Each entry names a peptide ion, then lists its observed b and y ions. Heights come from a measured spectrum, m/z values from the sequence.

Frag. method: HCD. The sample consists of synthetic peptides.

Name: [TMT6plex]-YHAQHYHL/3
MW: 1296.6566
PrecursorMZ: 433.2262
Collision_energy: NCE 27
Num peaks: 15
132.102 29 y1
265.650 100 b2++
269.161 70 y2
285.145 19 y4++
365.198 47 b4++
384.693 37 y6++
393.234 33 b1
432.224 37 y3
515.259 97 b6++
530.292 79 b2
569.283 30 y4
583.788 77 b7++
601.330 36 b3
729.388 58 b4
866.447 38 b5

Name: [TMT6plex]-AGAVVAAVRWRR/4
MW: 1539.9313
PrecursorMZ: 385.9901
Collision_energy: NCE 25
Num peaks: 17
175.119 12 y1
301.207 2 b1
305.519 7 y7+++
338.542 24 y8+++
358.229 11 b2
371.565 5 y9+++
386.738 8 y5++
414.251 1 y11+++
422.257 20 y6++
429.266 79 b3
456.280 4 b11+++
457.775 100 y7++
507.309 77 y8++
528.334 56 b4
556.844 5 y9++
620.873 1 y11++
627.403 5 b5

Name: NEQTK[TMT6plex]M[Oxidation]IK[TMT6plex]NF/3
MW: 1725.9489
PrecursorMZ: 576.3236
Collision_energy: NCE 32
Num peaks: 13
166.086 8 y1
244.093 23 b2
280.129 9 y2
372.151 17 b3
415.732 11 b5++
627.886 34 y6++
637.387 100 y3
678.410 51 y7++
724.421 20 b8++
742.439 39 y8++
750.471 38 y4
830.457 6 b5
897.507 29 y5

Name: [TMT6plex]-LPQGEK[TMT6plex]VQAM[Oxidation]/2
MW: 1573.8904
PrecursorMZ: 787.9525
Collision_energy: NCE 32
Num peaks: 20
166.053 2 y1
237.090 2 y2
343.254 100 b1
440.307 2 b2
556.347 10 b6++
568.366 6 b3
605.882 16 b7++
616.829 16 y9++
625.387 2 b4
669.911 37 b8++
705.429 26 b9++
754.430 7 b5
821.475 3 y5
950.518 1 y6
1007.539 6 y7
1111.688 3 b6
1135.598 1 y8
1210.756 3 b7
1232.651 40 y9
1338.815 2 b8

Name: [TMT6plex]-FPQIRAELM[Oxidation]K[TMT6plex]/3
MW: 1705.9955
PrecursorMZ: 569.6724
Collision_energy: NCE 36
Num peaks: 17
318.701 3 y3++
376.276 47 y1
377.239 100 b1
436.271 41 b5++
471.790 3 b6++
474.291 6 b2
523.311 25 y2
536.311 47 b7++
592.853 12 b8++
602.350 66 b3
617.363 3 y8++
636.395 16 y3
665.889 56 y9++
715.434 22 b4
765.438 6 y4
836.475 9 y5
1330.771 12 y9

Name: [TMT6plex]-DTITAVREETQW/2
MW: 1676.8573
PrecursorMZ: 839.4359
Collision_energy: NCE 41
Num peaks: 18
205.097 7 y1
333.156 2 y2
345.197 100 b1
446.245 13 b2
493.795 10 b7++
558.317 11 b8++
559.329 8 b3
622.838 7 b9++
660.377 11 b4
731.414 17 b5
737.391 2 b11++
830.482 8 b6
947.458 2 y7
986.583 2 b7
1018.495 2 y8
1115.626 2 b8
1119.543 2 y9
1333.675 13 y11

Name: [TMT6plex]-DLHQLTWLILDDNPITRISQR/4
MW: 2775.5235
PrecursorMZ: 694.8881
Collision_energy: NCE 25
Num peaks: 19
345.197 12 b1
362.203 75 b4++
418.745 56 b5++
469.269 56 b6++
542.815 31 y9++
562.309 31 b7++
595.340 25 b3
600.328 19 y10++
618.851 50 b8++
657.842 31 y11++
675.393 25 b9++
714.384 69 y12++
731.935 6 b10++
770.926 100 y13++
827.468 69 y14++
846.962 6 b12++
920.507 50 y15++
971.031 50 y16++
1027.573 19 y17++

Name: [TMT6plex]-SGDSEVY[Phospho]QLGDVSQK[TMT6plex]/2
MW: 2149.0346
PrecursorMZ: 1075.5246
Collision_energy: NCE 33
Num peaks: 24
317.202 15 b1
374.224 5 b2
376.276 65 y1
489.251 100 b3
504.334 21 y2
576.283 11 b4
591.366 45 y3
690.435 65 y4
705.325 38 b5
804.394 28 b6
805.462 13 y5
862.483 38 y6
975.567 25 y7
1047.423 18 b7
1103.626 15 y8
1175.482 15 b8
1288.566 17 b9
1345.587 4 b10
1346.656 14 y9
1445.724 11 y10
1460.614 31 b11
1559.683 8 b12
1661.798 18 y12
1833.847 4 y14

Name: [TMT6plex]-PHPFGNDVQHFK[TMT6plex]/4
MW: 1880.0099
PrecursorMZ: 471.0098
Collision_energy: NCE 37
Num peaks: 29
232.645 7 b2++
281.171 2 b3++
327.223 4 b1
330.705 23 y3++
354.705 4 b4++
376.276 52 y1
383.216 4 b5++
394.734 2 y4++
440.237 11 b6++
444.269 4 y5++
464.282 100 b2
473.252 3 y10+++
497.751 66 b7++
501.782 3 y6++
523.344 88 y2
547.285 5 b8++
558.804 3 y7++
561.335 2 b3
587.314 20 y8++
611.314 3 b9++
660.403 37 y3
660.849 18 y9++
708.403 2 b4
709.375 3 y10++
788.462 10 y4
879.467 1 b6
887.530 2 y5
994.494 8 b7
1093.563 3 b8

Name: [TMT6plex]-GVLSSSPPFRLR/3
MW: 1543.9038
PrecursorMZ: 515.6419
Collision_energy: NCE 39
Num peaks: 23
175.119 77 y1
287.192 15 b1
288.203 16 y2
386.260 93 b2
393.243 100 y6++
436.759 17 y7++
444.304 3 y3
480.275 9 y8++
499.344 77 b3
523.791 14 y9++
580.333 18 y10++
586.376 64 b4
591.373 6 y4
629.361 57 b10++
629.867 30 y11++
673.408 62 b5
685.903 17 b11++
688.425 48 y5
760.440 56 b6
785.478 31 y6
872.510 8 y7
959.542 5 y8
1046.574 6 y9

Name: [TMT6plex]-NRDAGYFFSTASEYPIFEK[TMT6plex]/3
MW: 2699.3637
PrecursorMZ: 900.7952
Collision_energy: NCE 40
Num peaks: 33
308.174 15 b3++
343.693 1 b4++
344.213 3 b1
372.204 5 b5++
376.276 70 y1
431.765 4 y5++
453.735 18 b6++
500.314 4 b2
505.318 44 y2
527.269 34 b7++
600.804 33 b8++
615.341 14 b3
644.320 32 b9++
652.387 100 y3
694.843 27 b10++
730.362 21 b11++
743.400 5 b5
750.893 1 y11++
773.878 17 b12++
838.399 10 b13++
862.524 79 y5
906.463 17 b6
919.931 2 b14++
1053.531 18 b7
1154.630 4 y7
1200.600 7 b8
1241.661 6 y8
1287.632 5 b9
1312.699 1 y9
1388.680 3 b10
1459.717 2 b11
1546.749 2 b12
1675.791 5 b13

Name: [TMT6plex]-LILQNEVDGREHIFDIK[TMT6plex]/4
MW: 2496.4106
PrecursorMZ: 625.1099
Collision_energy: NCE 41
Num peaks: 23
343.254 73 b1
376.276 52 y1
456.338 100 b2
489.360 49 y2
569.422 53 b3
604.387 23 y3
672.385 9 y9++
684.396 6 b10++
697.481 20 b4
729.899 4 y10++
748.917 4 b11++
751.455 24 y4
779.433 4 y11++
811.524 8 b5
817.447 4 b12++
843.954 1 y12++
864.539 5 y5
940.567 6 b6
1001.598 2 y6
1039.635 1 b7
1130.641 1 y7
1154.662 4 b8
1211.683 2 b9

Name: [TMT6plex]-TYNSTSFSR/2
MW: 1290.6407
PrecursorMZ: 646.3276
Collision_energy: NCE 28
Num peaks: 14
175.119 100 y1
262.151 10 y2
331.218 78 b1
409.219 12 y3
494.281 27 b2
597.299 20 y5
684.331 27 y6
695.356 24 b4
796.404 41 b5
798.374 25 y7
883.436 69 b6
961.437 65 y8
1030.504 45 b7
1117.536 53 b8

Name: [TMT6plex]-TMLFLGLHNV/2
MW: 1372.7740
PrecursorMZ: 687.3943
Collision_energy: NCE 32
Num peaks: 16
232.129 9 y2
331.218 5 b1
369.188 53 y3
462.258 9 b2
482.272 4 y4
539.294 8 y5
571.833 39 b8++
575.342 18 b3
628.855 61 b9++
652.378 4 y6
722.411 35 b4
799.446 1 y7
835.495 23 b5
892.516 98 b6
1005.600 100 b7
1142.659 4 b8